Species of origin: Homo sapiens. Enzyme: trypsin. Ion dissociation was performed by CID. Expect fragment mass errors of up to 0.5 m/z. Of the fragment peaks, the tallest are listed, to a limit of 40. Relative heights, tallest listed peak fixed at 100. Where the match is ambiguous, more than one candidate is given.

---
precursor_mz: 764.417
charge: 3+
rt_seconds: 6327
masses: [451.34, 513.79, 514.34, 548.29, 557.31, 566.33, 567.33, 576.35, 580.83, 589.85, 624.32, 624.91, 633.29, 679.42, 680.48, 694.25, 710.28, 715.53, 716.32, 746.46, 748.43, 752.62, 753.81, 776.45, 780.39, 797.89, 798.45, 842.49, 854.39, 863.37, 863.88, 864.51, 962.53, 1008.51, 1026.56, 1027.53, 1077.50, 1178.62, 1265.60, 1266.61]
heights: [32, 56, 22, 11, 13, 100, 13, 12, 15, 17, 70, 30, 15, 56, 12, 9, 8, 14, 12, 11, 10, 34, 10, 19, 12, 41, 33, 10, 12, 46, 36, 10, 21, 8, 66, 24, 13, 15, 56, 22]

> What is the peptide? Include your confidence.
[TMTpro]-TGLSLWDTSPSYIDK[TMTpro], probability 99%

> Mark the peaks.
451.34 (y1 +K[TMTpro]) | 566.33 (y2 +D) | 679.42 (y3 +I) | 842.49 (y4 +Y) | 1026.56 (y6 +PS) | 513.79 (y6++) | 557.31 (y7++ +S) | 576.35 (b3 +[TMTpro]-TGL) | 776.45 (b5 +SL) | 962.53 (b6 +W) | 1077.50 (b7 +D) | 1178.62 (b8 +T) | 589.85 (b8++) | 1265.60 (b9 +S) | 633.29 (b9++) | 863.37 (b13++) | 1008.51 (y6-H2O) | 580.83 (b8-H2O++) | 624.32 (b9-H2O++) | 797.89 (b12-H2O++) | 854.39 (b13-H2O++) | 748.43 (a5) | 567.33 (y2 isotope) | 680.48 (y3 isotope) | 1027.53 (y6 isotope) | 1266.61 (b9 isotope)

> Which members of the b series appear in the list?
b3, b5, b6, b7, b8, b9 and b13.

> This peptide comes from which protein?
Serine/threonine-protein kinase Chk1 (CHEK1, O14757), residues 323 to 337.